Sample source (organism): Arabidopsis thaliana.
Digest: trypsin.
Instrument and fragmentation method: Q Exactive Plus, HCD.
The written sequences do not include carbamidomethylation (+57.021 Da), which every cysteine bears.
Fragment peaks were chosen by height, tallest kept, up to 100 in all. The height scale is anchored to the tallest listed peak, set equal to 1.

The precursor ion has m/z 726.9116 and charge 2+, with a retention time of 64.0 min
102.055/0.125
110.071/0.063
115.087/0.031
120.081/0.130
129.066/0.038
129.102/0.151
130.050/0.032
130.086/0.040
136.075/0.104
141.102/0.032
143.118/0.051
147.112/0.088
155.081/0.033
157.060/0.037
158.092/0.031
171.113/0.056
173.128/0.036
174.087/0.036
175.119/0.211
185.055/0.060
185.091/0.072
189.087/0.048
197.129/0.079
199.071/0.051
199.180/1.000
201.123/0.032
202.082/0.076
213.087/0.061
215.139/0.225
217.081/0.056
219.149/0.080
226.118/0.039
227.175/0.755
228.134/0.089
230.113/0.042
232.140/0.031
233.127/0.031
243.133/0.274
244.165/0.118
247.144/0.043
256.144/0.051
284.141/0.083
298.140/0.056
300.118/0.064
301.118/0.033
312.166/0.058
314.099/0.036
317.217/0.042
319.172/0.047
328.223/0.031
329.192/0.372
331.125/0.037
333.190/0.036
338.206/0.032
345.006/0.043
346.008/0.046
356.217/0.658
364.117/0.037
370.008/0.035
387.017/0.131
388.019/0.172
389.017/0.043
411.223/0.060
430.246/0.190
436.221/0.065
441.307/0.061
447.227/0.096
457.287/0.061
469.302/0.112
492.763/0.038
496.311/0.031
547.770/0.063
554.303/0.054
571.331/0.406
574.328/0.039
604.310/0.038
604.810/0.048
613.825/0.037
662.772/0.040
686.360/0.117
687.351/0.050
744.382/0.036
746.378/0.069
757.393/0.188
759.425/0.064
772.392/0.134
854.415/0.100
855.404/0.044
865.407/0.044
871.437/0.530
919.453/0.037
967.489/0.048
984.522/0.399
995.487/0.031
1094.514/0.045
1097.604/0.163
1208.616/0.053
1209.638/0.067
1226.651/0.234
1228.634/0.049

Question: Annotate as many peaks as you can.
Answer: 175.119 y1, 232.140 y2, 329.192 y3, 457.287 y4, 571.331 y5, 686.360 y6, 757.393 y7, 871.437 y8, 436.221 y8^2, 984.522 y9, 492.763 y9^2, 1097.604 y10, 1226.651 y11, 613.825 y11^2, 227.175 b2, 356.217 b3, 469.302 b4, 158.092 y1-17, 312.166 y3-17, 554.303 y5-17, 854.415 y8-17, 967.489 y9-17, 338.206 b3-18, 199.180 a2, 328.223 a3, 441.307 a4, 155.081 internal PG, 215.139 internal IE-28, 228.134 internal LN, 243.133 internal IE, 102.055 immonium E

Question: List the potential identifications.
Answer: LIEILNADNKPGR
Conf.: 0.99

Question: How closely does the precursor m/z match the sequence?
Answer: Theory gives m/z 726.9121; the error is then -0.7 ppm.